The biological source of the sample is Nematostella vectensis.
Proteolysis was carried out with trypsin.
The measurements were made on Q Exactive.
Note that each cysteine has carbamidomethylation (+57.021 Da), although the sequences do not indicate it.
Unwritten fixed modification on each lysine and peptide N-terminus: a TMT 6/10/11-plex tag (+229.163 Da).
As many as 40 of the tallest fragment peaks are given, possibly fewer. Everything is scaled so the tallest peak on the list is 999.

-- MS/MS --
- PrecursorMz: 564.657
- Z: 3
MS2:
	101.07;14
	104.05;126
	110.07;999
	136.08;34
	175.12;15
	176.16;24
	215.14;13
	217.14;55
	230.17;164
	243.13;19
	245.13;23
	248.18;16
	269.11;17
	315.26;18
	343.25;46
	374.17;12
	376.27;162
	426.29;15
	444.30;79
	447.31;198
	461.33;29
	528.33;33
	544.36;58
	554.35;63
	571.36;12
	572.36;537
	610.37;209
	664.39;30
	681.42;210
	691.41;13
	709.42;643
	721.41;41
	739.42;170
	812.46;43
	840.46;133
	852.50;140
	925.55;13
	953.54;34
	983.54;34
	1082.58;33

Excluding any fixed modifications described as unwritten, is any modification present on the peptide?
No, none.

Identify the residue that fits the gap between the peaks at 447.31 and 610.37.
Gap: 163.06 | Match: tyrosine (Y) | Residue mass: 163.06

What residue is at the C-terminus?
Lysine [K].

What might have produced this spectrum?
* ITQHMLEYAK - 99%

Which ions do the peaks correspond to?
  110.07 imm. H
  709.42 b4
  572.36 b3
  681.42 a4
  610.37 y3
  447.31 y2
  739.42 y4
  230.17 cleaved tag
  376.27 y1
  852.50 y5
  840.46 b5
  104.05 imm. M
  444.30 b2
  554.35 b3-H2O
  544.36 a3
  217.14 ML-CO internal
  343.25 b1
  812.46 a5
  721.41 y4-H2O
  953.54 b6
  136.08 imm. Y
  983.54 y6
  1082.58 b7
  245.13 ML internal
  243.13 LE internal
  315.26 a1
  269.11 HM internal
  426.29 b2-H2O
  101.07 imm. Q
  215.14 LE-CO internal
  925.55 a6
  691.41 b4-H2O
  374.17 MLE internal

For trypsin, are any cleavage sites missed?
Missed sites: 0.

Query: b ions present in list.
b1, b2, b3, b4, b5, b6 and b7.